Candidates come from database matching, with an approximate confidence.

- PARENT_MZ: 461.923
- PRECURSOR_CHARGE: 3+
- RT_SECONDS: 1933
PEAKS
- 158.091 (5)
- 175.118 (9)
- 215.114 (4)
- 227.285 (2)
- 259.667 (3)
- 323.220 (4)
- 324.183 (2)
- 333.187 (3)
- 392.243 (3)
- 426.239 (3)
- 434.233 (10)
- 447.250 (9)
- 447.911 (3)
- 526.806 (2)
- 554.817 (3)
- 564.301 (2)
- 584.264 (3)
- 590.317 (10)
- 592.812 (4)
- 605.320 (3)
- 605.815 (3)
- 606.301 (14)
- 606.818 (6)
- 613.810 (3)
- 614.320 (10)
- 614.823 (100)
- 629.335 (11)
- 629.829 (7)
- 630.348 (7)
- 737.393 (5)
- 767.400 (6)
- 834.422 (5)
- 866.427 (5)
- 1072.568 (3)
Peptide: (tmtpro)-GREFGVTTGR [confident]
Mods: a TMTpro tag on the N-terminus
Molecular formula: C53[13C]7H99N17[15N]2O18
Theoretical neutral mass: 1382.7591 Da
Share of listed intensity explained: 27%
Bonds covered: 7 of 9
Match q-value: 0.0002
Order taken from the database: G1-R2, T8-G9
Peaks accounted for:
m/z 590.32: y6
m/z 434.23: y4
m/z 175.12: y1
m/z 630.35: b3-NH3
m/z 834.42: b5-NH3
m/z 158.09: y1-NH3
m/z 737.39: y7
m/z 866.43: y8
m/z 215.11: y2-NH3
m/z 605.32: b9(2+)
m/z 426.24: b5(2+)
m/z 259.67: b2(2+)
m/z 333.19: y3

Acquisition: The study covers Homo sapiens and Bos taurus. The study develops a post-labelling treatment to reverse over-labelling of serine, threonine and tyrosine residues by NHS-ester isobaric (TMT) reagents, aiming to improve identification and quantitation. A BSA/casein digest was treated with methanol, ammonium hydroxide, hydroxylamine or methylamine, and TMTpro-labelled Expi293 human cell peptides were quenched with Tris, hydroxylamine or methylamine, then pooled and phospho-enriched to test compatibility with phosphopeptides. Proteolytic enzyme: trypsin. Precursors were fragmented using HCD; instrument: Orbitrap Ascend.